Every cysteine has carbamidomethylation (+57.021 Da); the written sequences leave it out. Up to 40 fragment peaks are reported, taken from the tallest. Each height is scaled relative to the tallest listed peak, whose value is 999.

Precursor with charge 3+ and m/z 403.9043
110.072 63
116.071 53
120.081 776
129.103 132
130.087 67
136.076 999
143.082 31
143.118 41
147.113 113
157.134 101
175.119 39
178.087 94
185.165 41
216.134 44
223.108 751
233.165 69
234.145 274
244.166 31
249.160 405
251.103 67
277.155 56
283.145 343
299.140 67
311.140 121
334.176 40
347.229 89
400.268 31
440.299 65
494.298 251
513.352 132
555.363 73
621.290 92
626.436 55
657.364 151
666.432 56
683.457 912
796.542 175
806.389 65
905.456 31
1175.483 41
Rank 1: SYYIGLLRPK
Assignment confidence: 0.99
Alternatives: none
Modified residues: none; Molecular formula: C58H92N14O14; Mass error: -0.6 ppm; Bonds covered: 8 of 9; From protein: Intraflagellar transport protein-like protein (Tb07.28B13.700, Q57WF2); Protein positions: 82-91; Protein's organism: Trypanosoma brucei; Precursor neutral mass: 1208.691 Da
Annotated peaks: 129.10 y1-H2O, 130.09 y1-NH3, 136.08 imm. Y, 147.11 y1, 223.11 a2, 244.17 y2, 249.16 internal YI-CO, 251.10 b2, 277.16 internal YI, 334.18 internal YIG, 400.27 y3, 440.30 internal GLLR, 513.35 y4, 626.44 y5, 666.43 y6-NH3, 683.46 y6, 796.54 y7

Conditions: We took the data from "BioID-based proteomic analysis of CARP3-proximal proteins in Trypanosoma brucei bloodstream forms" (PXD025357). Species of origin: Trypanosoma brucei. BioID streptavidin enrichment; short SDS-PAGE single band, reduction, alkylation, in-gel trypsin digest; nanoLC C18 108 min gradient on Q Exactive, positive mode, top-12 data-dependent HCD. Conditions of this sample: material: cells; time: bloodstream form. The digest was prepared with trypsin. These spectra were measured on Q Exactive. The software merged each recognised isotope cluster into one peak at charge 1.